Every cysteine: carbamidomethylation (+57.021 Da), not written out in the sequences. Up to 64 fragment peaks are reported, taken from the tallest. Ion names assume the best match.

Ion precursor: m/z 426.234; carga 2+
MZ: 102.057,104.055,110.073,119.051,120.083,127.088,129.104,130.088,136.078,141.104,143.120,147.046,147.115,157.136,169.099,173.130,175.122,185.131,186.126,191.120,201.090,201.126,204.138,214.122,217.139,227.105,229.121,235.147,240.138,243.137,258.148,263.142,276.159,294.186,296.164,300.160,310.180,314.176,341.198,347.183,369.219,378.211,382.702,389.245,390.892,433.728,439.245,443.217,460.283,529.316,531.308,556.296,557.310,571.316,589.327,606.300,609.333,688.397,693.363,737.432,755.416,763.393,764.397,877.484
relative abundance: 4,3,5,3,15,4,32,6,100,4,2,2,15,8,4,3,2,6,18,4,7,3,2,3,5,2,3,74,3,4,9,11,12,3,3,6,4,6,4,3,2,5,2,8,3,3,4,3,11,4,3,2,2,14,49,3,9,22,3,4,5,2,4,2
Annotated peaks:
136.078	Imm-Y
235.147	a2+
589.327	y5+
129.104	y1-H2O+
688.397	y6+
147.115	y1+
571.316	y5-H2O+
276.159	y2+
263.142	b2+
460.283	y4+
258.148	y2-H2O+
157.136	int. AL-CO
389.245	y3+
201.090	int. EA
300.160	int. VEA
130.088	y1-NH3+
314.176	int. EAL
185.131	int. AL
243.137	int. LE
102.057	Imm-E
229.121	int. VE
296.164	int. EAL-H2O
443.217	int. EALE
201.126	int. VE-CO
Assignment: YVEALEK
Match confidence: 0.99
Molecular formula: C39H62N8O13
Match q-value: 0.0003
Taxon: Carnobacterium maltaromaticum
Residues the ladder does not order: none

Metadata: The protease used was trypsin. MS2 spectra: HCD, acquired on Q Exactive HF-X.